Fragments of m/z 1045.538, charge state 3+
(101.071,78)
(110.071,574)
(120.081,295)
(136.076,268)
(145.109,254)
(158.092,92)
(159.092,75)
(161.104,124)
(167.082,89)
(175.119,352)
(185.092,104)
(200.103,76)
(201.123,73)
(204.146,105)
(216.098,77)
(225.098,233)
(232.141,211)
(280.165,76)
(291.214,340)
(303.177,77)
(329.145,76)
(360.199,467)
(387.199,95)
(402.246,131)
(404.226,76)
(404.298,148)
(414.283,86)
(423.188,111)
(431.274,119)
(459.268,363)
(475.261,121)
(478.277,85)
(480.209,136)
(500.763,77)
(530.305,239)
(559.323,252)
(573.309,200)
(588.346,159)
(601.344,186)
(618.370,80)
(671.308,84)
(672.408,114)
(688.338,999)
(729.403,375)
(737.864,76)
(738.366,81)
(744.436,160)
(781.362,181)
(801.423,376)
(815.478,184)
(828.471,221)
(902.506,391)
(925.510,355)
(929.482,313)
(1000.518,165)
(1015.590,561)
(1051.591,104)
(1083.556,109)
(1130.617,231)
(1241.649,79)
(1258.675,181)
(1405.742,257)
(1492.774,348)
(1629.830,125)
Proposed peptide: [iTRAQ4plex]-SQVNDLQATFSGIHSFQDLSAGVLAQTR (confidence 99%)
Elemental formula: C133[13C]3H216N39[15N]O45
Intensity explained: 67%
Bond coverage: 21 of 27
Organism: Mus musculus
Order not shown by the fragments: T9-I13, G22-V23, Q26-T27
Fragment assignments: [(101.071, "imm(Q)"), (110.071, "imm(H)"), (120.081, "imm(F)"), (145.109, "tag ion"), (158.092, "y1-NH3"), (175.119, "y1"), (200.103, "internal QA"), (201.123, "internal LS"), (204.146, "a1"), (216.098, "internal SAG"), (225.098, "internal HS"), (232.141, "b1"), (329.145, "internal VND"), (360.199, "b2"), (387.199, "y3-NH3"), (404.226, "y3"), (431.274, "a3"), (459.268, "b3"), (475.261, "y4"), (573.309, "b4"), (588.346, "y5"), (671.308, "b5-NH3"), (688.338, "b5"), (744.436, "y7"), (801.423, "b6"), (815.478, "y8"), (902.506, "y9"), (929.482, "b7"), (1000.518, "b8"), (1015.590, "y10"), (1083.556, "b9-H2O"), (1130.617, "y11"), (1241.649, "y12-NH3"), (1258.675, "y12"), (1405.742, "y13"), (1492.774, "y14"), (1629.830, "y15")]

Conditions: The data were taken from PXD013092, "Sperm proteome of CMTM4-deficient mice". This sample is of Mus musculus origin. Experimental condition: material: sperm; itraq mix: Cmtm4 knockout and wild type. The digest was prepared with trypsin. For these measurements the instrument was Q Exactive.